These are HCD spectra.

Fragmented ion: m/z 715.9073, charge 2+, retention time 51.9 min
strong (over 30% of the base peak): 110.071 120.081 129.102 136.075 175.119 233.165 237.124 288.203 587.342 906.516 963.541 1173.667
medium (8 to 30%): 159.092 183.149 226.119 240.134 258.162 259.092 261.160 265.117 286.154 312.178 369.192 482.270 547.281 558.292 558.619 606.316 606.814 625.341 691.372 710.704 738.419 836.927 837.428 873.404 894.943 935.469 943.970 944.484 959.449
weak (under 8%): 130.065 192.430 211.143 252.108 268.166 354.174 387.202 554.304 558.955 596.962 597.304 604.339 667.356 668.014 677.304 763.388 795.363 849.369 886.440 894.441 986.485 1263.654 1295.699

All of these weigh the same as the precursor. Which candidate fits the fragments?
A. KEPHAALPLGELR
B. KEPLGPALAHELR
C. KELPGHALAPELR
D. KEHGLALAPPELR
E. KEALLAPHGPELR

B fits best. b and y ions matched: 4 for A, 10 for B, 7 for C, 4 for D and 4 for E.

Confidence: 0.99
Annotated peaks: 110.071 = Imm-H, 175.119 = y1, 226.119 = internal-GPA, 240.134 = b2-H2O, 268.166 = internal-PLG, 288.203 = y2, 482.270 = y9^2, 554.304 = y4, 587.342 = y11^2, 604.339 = b6-H2O, 625.341 = y5, 738.419 = y6, 906.516 = y8, 963.541 = y9, 1173.667 = y11